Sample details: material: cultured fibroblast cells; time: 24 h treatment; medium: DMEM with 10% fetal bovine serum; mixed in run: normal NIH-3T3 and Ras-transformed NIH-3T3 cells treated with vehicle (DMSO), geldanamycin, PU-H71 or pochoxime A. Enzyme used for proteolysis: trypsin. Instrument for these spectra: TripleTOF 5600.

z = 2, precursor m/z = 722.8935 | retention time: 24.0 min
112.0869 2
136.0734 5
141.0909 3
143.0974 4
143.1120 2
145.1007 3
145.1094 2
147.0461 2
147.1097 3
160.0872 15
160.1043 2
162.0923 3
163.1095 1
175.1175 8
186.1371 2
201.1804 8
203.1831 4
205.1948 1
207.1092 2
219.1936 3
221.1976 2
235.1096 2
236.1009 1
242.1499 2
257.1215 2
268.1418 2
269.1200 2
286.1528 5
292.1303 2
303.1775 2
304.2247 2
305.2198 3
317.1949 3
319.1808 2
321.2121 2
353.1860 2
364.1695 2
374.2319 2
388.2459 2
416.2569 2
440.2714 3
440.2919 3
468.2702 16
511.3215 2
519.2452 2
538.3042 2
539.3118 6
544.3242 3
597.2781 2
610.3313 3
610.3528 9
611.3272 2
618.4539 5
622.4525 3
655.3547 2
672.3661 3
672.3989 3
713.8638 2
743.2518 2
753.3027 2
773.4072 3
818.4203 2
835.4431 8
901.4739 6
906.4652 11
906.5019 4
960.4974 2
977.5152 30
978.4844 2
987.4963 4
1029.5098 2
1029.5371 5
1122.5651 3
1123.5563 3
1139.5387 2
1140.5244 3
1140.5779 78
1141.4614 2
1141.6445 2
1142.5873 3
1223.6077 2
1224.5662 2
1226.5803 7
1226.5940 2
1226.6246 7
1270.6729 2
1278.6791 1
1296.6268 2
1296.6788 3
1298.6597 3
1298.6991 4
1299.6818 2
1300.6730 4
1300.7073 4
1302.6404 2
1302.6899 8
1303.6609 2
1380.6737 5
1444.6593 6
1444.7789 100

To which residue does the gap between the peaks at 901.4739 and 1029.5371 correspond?
With a residue mass of 128.0586, glutamine (Q) matches the gap of 128.0632.

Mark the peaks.
R-17 immonium 112.0869
Y immonium 136.0734
y1 175.1175
y2-17 286.1528
y2 303.1775
y3 416.2569
b1 468.2702
a2 511.3215
b2 539.3118
y4 544.3242
b3 610.3528
y5-17 655.3547
y5 672.3661
b4 773.4072
y6-17 818.4203
y6 835.4431
b5 901.4739
y7 906.4652
y8-17 960.4974
y8 977.5152
b6 1029.5371
b8 1270.6729
precursor 1444.7789

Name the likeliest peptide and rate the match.
[iTRAQ8plex]-YAAYQQLQR 99%